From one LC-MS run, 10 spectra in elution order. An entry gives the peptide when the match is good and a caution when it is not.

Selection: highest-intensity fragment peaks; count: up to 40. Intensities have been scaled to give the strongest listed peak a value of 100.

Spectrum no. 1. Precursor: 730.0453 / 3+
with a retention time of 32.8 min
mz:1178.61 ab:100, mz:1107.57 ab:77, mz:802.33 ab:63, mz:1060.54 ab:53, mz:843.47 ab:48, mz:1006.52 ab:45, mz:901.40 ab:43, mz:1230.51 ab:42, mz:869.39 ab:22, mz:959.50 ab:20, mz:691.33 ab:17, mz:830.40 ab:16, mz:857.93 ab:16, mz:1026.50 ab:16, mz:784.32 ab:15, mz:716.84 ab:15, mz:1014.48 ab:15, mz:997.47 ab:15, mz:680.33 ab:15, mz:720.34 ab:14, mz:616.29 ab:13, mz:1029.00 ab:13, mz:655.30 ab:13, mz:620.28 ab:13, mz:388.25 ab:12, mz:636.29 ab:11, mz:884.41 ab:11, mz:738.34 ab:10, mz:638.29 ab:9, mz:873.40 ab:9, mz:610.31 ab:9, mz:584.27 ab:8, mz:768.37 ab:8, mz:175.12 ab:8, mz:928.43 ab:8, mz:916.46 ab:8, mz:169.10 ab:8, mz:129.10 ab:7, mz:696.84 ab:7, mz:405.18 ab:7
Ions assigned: 802.33 -> b8; 1060.54 -> y10; 843.47 -> y16^2; 901.40 -> b9; 959.50 -> y9; 784.32 -> b8-H2O; 1014.48 -> b10; 997.47 -> b10-NH3; 388.25 -> y3; 738.34 -> b8-CH4SO; 129.10 -> y1-H2O; 405.18 -> b4
Shortlist: {"M[Oxidation]VASPDGQVIITNDGATILQK as its M+1 isotope": "probable"}

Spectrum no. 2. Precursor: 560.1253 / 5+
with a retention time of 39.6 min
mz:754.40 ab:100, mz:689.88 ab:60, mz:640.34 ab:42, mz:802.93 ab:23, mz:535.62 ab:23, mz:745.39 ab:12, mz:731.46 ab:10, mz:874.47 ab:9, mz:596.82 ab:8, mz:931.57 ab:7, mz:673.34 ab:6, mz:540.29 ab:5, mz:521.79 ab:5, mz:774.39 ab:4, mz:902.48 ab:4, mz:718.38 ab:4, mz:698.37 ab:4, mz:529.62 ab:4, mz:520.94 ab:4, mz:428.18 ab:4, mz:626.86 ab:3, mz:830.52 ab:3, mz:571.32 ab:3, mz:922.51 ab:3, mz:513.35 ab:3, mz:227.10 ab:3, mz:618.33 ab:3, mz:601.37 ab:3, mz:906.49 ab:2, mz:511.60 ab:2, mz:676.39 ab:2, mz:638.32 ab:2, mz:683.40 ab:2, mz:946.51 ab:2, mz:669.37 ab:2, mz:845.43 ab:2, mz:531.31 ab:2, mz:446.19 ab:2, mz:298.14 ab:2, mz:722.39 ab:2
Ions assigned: 731.46 -> y6; 931.57 -> y8; 626.86 -> b12^2; 830.52 -> y7; 513.35 -> y4; 683.40 -> b13^2
Shortlist: {"VPPTLK[Methyl]PEHAAPLLC[Carbamidomethyl]AGVTVFAPLKR": "outside chance", "VPPTLKPE[Methyl]HAAPLLC[Carbamidomethyl]AGVTVFAPLKR": "outside chance"}
The doubt is over which residue is modified.

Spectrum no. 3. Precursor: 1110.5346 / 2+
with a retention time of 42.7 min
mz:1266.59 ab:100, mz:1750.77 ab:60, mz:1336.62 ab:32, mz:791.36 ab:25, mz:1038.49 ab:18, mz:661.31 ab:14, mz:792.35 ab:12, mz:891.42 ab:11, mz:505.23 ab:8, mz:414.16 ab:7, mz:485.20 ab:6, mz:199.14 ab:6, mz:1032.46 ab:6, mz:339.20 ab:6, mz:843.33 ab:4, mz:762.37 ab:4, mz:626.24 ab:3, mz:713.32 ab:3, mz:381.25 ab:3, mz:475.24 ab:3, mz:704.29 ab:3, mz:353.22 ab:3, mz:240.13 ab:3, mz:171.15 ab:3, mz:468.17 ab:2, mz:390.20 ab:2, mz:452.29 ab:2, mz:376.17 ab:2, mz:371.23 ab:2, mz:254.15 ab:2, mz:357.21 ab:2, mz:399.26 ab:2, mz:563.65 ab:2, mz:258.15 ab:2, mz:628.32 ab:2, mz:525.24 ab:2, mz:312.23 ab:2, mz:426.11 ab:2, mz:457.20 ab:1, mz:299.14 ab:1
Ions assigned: 1266.59 -> y11; 1750.77 -> y16; 1038.49 -> y9; 661.31 -> y6; 792.35 -> y7; 891.42 -> y8; 505.23 -> y4; 485.20 -> int. PSNDA; 199.14 -> b2; 381.25 -> b4-H2O; 475.24 -> int. PMFV; 171.15 -> a2; 390.20 -> y3; 452.29 -> b5-H2O; 376.17 -> int. PMF; 371.23 -> int. VISA; 399.26 -> b4; 258.15 -> y2-H2O; 312.23 -> b3; 299.14 -> int. PSN
Shortlist: {"VVISAPSNDAPMFVMGVN[Deamidated]NEK": "probable", "VVISAPSNDAPMFVMGVNN[Deamidated]EK": "outside chance"}
The doubt is over which residue is modified.

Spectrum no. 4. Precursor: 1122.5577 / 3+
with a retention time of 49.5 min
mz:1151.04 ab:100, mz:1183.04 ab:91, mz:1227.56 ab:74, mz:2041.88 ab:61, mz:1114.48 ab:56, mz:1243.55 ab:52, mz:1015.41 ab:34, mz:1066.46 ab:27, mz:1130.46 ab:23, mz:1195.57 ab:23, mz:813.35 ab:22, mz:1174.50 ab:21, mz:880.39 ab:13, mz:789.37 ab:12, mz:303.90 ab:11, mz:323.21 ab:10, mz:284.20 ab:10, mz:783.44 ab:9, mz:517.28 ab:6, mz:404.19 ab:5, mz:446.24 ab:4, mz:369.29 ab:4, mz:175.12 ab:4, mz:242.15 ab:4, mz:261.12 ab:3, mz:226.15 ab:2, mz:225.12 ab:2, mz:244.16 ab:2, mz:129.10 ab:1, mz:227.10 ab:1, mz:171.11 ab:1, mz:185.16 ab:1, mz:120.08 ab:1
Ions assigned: 1151.04 -> y20-CH4SO^2; 1183.04 -> y20^2; 1227.56 -> y10; 1114.48 -> y9; 1015.41 -> y8; 813.35 -> y6; 323.21 -> int. PPK; 284.20 -> b3; 783.44 -> b7-NH3; 517.28 -> int. IQFQ; 404.19 -> int. QFQ; 175.12 -> y1; 242.15 -> int. IQ; 226.15 -> int. PK; 171.11 -> b2; 120.08 -> immonium F
Shortlist: {"IGLIQFQISPPKPDM[Oxidation]ENNVIVSDYTQMDR as its M+1 isotope": "probable"}

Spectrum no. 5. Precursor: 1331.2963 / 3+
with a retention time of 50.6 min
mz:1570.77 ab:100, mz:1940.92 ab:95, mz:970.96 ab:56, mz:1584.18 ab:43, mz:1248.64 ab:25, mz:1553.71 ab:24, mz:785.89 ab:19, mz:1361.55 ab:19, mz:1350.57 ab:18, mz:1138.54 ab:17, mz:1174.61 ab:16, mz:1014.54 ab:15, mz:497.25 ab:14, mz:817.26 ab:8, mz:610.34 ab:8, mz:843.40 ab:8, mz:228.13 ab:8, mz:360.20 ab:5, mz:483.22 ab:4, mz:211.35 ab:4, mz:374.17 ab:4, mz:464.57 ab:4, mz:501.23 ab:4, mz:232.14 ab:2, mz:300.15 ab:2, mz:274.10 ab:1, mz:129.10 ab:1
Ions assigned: 1570.77 -> y13; 1940.92 -> y17; 970.96 -> y17^2; 1248.64 -> y10; 785.89 -> y13^2; 1014.54 -> y8; 497.25 -> y4; 610.34 -> y5; 843.40 -> y14^2; 228.13 -> b3; 360.20 -> y3; 374.17 -> int. PFE; 232.14 -> y2; 300.15 -> int. AID; 274.10 -> int. DGT; 129.10 -> a2
Shortlist: {"GVAIDGTPLPFEAGEM[Oxidation]DFGEPGTN[Deamidated]GQHSFYQLIHQGR as its M+2 isotope": "probable"}

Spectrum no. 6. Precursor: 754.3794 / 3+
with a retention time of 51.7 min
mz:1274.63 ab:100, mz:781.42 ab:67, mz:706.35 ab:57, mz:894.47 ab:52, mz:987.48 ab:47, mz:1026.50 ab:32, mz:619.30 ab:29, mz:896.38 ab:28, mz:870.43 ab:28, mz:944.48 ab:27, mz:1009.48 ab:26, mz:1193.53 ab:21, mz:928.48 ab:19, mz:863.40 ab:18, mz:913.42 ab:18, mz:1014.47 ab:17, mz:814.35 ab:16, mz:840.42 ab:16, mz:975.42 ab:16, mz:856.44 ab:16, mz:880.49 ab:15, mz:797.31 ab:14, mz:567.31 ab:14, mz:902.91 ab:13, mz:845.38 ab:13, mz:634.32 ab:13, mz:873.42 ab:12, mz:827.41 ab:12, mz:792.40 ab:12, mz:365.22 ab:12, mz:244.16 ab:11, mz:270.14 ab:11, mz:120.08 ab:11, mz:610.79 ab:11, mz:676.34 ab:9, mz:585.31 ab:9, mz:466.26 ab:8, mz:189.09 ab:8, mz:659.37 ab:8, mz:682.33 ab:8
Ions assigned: 1274.63 -> y11; 706.35 -> y12^2; 987.48 -> b10; 1026.50 -> b11-H2O; 870.43 -> y16^2; 567.31 -> y5; 365.22 -> y3; 270.14 -> b3-H2O; 120.08 -> immonium F; 466.26 -> y4; 189.09 -> b2
Shortlist: {"STVSFSAGLHGW[Dioxidation]AFTLTTFAK": "outside chance"}

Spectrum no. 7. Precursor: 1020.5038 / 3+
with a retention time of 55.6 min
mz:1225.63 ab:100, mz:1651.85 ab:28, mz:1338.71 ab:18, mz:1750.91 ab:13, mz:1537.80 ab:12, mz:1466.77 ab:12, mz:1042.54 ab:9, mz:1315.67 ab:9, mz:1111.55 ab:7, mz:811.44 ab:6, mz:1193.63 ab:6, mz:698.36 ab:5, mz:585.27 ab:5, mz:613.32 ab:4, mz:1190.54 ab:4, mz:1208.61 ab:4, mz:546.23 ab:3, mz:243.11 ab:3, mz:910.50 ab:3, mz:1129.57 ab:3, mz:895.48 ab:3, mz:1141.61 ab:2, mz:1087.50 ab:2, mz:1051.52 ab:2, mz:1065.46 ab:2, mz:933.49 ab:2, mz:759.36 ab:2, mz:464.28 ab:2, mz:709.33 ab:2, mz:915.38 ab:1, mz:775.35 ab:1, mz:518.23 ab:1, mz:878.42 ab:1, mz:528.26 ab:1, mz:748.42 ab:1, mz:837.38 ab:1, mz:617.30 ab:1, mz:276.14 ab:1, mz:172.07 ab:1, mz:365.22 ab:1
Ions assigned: 1225.63 -> y10; 1651.85 -> y14; 1338.71 -> y11; 1750.91 -> y15; 1537.80 -> y13; 1466.77 -> y12; 1111.55 -> y9-NH3; 811.44 -> y7; 698.36 -> y6; 585.27 -> y5; 613.32 -> y10^2; 1208.61 -> y10-NH3; 546.23 -> b6-H2O; 243.11 -> b3; 910.50 -> y8; 1065.46 -> b11; 172.07 -> b2
Shortlist: {"NGAYTGEVSADMLVNAQIPW[Dioxidation]VILGHSER": "uncertain"}

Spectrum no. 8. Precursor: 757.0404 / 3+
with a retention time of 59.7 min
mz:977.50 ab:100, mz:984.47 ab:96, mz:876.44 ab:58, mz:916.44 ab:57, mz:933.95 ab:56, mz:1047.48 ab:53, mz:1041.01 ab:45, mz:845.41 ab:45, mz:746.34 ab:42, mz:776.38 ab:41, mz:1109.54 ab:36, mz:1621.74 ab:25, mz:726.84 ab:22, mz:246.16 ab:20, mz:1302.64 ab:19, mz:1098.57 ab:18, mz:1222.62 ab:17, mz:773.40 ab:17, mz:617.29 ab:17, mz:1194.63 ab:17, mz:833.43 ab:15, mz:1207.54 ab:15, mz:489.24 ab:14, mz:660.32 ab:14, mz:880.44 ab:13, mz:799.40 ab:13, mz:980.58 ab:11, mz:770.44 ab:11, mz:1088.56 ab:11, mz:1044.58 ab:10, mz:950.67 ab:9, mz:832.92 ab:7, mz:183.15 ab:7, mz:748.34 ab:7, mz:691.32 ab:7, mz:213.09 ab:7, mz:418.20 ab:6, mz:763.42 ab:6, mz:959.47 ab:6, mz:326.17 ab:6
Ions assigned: nothing assigned
Shortlist: unidentified

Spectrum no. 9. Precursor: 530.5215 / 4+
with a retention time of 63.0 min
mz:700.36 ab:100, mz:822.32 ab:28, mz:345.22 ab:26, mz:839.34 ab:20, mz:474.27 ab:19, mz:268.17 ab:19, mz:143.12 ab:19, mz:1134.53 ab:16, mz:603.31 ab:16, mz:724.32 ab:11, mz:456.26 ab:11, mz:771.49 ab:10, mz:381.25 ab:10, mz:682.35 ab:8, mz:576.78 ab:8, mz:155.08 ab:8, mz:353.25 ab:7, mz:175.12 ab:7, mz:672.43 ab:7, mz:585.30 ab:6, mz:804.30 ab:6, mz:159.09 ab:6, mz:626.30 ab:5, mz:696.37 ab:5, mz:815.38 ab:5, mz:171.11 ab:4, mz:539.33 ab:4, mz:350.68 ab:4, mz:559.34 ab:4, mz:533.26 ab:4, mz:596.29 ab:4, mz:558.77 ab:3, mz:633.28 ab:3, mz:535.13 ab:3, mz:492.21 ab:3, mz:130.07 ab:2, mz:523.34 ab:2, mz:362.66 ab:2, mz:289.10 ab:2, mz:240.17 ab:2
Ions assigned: 700.36 -> y6; 822.32 -> y7-NH3; 345.22 -> y3; 839.34 -> y7; 474.27 -> y4; 268.17 -> b3; 143.12 -> a2; 1134.53 -> y10-H2O; 603.31 -> y5; 456.26 -> y4-H2O; 381.25 -> int. IPGL; 682.35 -> y6-H2O; 576.78 -> y10^2; 155.08 -> int. PG; 175.12 -> y1; 585.30 -> y5-H2O; 159.09 -> immonium W; 696.37 -> int. PGLLWE; 171.11 -> b2; 350.68 -> y6^2; 533.26 -> y9^2; 240.17 -> a3
Shortlist: {"GIPGLLWETSLLDPEEGIR + an aluminium ion in place of three protons (+23.958 Da) (site open)": "probable"}

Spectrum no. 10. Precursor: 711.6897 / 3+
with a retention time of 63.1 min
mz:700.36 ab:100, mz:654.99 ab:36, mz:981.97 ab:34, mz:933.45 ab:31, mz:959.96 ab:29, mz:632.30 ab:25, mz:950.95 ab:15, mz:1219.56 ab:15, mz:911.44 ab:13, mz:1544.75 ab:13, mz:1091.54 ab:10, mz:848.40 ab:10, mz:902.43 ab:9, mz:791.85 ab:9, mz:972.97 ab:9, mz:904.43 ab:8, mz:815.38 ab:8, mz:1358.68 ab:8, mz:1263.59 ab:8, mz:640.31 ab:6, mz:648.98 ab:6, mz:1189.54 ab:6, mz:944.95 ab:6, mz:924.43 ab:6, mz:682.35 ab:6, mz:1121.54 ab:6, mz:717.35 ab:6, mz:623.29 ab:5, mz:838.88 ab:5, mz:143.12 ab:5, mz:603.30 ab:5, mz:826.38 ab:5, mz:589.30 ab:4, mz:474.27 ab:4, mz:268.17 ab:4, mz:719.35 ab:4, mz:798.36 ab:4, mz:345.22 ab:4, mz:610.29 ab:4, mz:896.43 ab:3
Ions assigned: nothing assigned
Shortlist: no reliable match

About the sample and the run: Source species: Polytomella sp. SAG 198.80. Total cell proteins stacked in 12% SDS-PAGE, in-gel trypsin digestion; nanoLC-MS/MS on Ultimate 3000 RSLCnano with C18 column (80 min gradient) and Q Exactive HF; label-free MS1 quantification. Conditions of this sample: strain: SAG 198.80; material: cells; medium: HBP medium with butyrate (1 gC/L); time: exponential growth phase. The digesting enzyme was trypsin. Instrument used: Q Exactive HF.